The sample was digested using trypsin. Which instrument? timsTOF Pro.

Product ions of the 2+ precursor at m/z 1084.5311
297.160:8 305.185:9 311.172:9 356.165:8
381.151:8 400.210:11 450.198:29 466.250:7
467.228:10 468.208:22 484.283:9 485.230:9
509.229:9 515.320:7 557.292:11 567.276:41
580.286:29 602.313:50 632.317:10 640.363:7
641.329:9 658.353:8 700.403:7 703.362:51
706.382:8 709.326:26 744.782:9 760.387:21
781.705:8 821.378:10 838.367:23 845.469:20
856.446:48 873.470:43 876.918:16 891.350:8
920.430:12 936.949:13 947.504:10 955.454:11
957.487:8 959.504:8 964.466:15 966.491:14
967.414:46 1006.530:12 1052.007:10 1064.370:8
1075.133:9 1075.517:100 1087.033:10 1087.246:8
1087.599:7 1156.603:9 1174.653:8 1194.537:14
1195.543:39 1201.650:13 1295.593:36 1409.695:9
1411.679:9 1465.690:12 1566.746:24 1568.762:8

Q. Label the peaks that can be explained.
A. y3 = 466.250, y4 = 580.286, y5 = 709.326, y6 = 838.367, y7 = 967.414, y9 = 1194.537, y10 = 1295.593, y12 = 1465.690, y13 = 1566.746, y15++ = 876.918, y16++ = 920.430, b6 = 602.313, b7 = 703.362, b8 = 760.387, b9 = 873.470, b12 = 1201.650, y17-NH3++ = 955.454, b3-H2O = 311.172, b5-H2O = 485.230, b9-NH3 = 856.446, b10-NH3 = 957.487, a9 = 845.469, precursor-H2O++ = 1075.517

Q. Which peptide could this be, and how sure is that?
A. QLSSSVTGLTNIEEENYQR
Posterior probability: 99%
Runners-up: -

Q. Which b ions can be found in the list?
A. b6, b7, b8, b9 and b12.

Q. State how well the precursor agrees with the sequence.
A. Error +3.8 ppm vs. calculated m/z 1084.5269.

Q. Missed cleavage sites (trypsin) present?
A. There are none.